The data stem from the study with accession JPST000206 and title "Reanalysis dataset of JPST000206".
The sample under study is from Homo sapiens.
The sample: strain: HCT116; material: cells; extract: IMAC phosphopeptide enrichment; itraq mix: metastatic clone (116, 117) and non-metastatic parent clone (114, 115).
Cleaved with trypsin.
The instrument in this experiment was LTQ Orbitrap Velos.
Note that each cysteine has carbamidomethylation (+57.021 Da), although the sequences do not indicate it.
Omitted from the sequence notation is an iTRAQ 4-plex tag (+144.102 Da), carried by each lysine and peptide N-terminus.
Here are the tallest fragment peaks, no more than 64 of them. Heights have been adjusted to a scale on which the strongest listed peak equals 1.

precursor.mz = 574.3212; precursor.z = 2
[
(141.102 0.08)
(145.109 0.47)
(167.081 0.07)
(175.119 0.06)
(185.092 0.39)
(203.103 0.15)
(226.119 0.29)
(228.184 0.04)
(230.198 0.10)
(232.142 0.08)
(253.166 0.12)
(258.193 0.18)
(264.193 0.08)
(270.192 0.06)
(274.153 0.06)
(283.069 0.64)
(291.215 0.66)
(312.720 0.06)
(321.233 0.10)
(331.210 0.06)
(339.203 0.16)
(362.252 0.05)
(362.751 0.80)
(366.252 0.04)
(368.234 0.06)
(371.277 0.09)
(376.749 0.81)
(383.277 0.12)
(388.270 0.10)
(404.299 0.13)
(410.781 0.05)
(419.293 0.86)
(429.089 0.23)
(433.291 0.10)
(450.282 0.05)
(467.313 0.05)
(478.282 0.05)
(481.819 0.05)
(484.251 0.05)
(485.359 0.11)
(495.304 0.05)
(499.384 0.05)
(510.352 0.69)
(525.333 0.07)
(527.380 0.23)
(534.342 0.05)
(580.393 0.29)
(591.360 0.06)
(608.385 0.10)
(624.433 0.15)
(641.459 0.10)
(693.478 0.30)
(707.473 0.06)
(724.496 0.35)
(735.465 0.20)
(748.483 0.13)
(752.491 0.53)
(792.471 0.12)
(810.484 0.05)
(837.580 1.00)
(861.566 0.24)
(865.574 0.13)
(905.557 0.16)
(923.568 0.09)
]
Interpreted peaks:
a6	837.58
b5^2	376.75
b3-NH3	510.35
y2	283.07
b5	752.49
cleaved tag	145.11
y2-H3PO4	185.09
a5	724.50
b3	527.38
b5-NH3	735.47
b1	258.19
int. PQL	339.20
b4	624.43
b6	865.57
y7-H3PO4	792.47
a1	230.20
b6^2	433.29
b2	371.28
prec-H3PO4^2	525.33
b5-NH3^2	368.23
b4^2	312.72
a3	499.38
b7^2	481.82
int. LRPQ	495.30
Assignment: LLRPQLPS(ph) (secure)
Share of listed intensity explained: 52%; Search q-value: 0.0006; Species: Homo sapiens; Neutral mass: 1146.628 Da